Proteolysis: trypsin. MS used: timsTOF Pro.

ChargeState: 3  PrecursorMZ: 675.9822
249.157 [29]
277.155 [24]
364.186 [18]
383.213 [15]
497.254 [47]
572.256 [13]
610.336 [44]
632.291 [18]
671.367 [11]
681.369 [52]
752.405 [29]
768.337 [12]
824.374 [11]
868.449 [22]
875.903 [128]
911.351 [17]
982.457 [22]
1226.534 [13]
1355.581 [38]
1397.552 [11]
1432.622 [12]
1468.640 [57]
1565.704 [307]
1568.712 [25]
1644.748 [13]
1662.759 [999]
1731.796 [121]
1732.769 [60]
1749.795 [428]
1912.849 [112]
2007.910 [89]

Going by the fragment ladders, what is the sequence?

The precursor sits at m/z 675.9822 with charge 3+, so the neutral mass is 2024.925 Da.

Reading the y ions from the C-terminus, with water plus a proton (19.018) as the start:
y(n) 383.213: +364.195 = an unread stretch
y(n) 497.254: +114.041 = N
y(n) 610.336: +113.082 = L/I
y(n) 681.369: +71.033 = A
y(n) 752.405: +71.036 = A
y(n) 982.457: +230.052 = maybe D + D
y(n) 1226.534: +244.077 = perhaps D + E, or M(+15.99) + P (order unknown)
y(n) 1355.581: +129.047 = E
y(n) 1565.704: +210.123 = perhaps L/I + P (order unknown)
y(n) 1662.759: +97.055 = P
y(n) 1749.795: +87.036 = S
y(n) 1912.849: +163.054 = Y
What remains between the final y ion and the whole peptide (MH+)? 113.08 = L/I

From a start of one proton (1.007), the b ions read from the N-terminal end:
b2 277.155: +276.148 = perhaps L/I + Y (order unknown)
b3 364.186: +87.031 = S
b(n) 671.367: +307.181 = an unread stretch

From these steps alone: LYSP{210.123}E{244.077}{230.052}AALN{364.195}. Each L may be isoleucine.

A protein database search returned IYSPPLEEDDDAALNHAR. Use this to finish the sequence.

PL accounts for the 210.123 gap (calc. 210.137).
ED accounts for the 244.077 gap (calc. 244.070).
DD accounts for the 230.052 gap (calc. 230.054).
HAR accounts for the 364.195 gap (calc. 364.197).
Whole peptide: calculated 2024.944 Da, measured 2024.925.

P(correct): 99%
Peak labels:
a2 249.157
b2 277.155
b3 364.186
y3 383.213
y4 497.254
y5 610.336
b6 671.367
y6 681.369
y7 752.405
y9 982.457
y11 1226.534
y12 1355.581
y13 1468.640
y14 1565.704
y15-H2O 1644.748
y15 1662.759
y16-H2O 1731.796
y16-NH3 1732.769
y16 1749.795
y17 1912.849